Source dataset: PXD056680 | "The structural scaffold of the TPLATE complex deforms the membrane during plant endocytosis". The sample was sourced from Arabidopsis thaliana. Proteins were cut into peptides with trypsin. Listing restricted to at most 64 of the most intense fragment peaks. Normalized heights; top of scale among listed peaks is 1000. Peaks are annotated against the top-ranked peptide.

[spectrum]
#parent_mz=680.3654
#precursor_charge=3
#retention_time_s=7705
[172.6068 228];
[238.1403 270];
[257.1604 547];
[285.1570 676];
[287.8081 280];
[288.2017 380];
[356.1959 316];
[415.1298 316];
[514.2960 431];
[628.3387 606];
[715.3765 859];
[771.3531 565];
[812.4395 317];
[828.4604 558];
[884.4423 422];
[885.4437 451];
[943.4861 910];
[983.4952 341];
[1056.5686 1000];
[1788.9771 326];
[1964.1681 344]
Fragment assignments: 257.1604 -> a2 | 285.1570 -> b2 | 288.2017 -> y2 | 356.1959 -> b3 | 514.2960 -> y4 | 628.3387 -> y5 | 715.3765 -> y6 | 771.3531 -> b7 | 828.4604 -> y7 | 884.4423 -> b8 | 885.4437 -> b8 isotope | 943.4861 -> y8 | 1056.5686 -> y9
Top candidate: [Carbamidomethyl]-NLASAEQLVLDLSNPELR (more likely than not)
Observed mass: 2038.074 Da